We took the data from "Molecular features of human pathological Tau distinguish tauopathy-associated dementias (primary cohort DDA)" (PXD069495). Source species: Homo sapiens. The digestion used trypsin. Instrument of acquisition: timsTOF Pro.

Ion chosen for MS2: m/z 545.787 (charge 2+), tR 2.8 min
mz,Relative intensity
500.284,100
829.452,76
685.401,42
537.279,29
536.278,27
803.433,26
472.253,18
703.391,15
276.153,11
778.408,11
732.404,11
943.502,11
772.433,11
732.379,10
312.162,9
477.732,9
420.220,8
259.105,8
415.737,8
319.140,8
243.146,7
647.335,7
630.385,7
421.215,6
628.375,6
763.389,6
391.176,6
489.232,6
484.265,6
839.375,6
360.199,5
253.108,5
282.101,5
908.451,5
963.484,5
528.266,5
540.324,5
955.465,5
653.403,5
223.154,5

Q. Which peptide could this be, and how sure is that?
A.
#1 FNGSGKPIDR (near certain, 99%)

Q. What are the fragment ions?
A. NGS internal = 259.105; b3 = 319.140; y9^2+ = 472.253; y4 = 500.284; precursor-17^2+ = 537.279; y5 = 628.375; y6 = 685.401; y7 = 772.433; y8 = 829.452; y9 = 943.502

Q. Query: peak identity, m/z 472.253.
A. m/z 472.253 is due to y9^2+, that is, the last 9 residues (NGSGKPIDR), charge 2+.

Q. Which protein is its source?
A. V-type proton ATPase subunit B, brain isoform (ATP6V1B2, P21281), residues 132 to 141.

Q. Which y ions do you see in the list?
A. y4, y5, y6, y7, y8 and y9.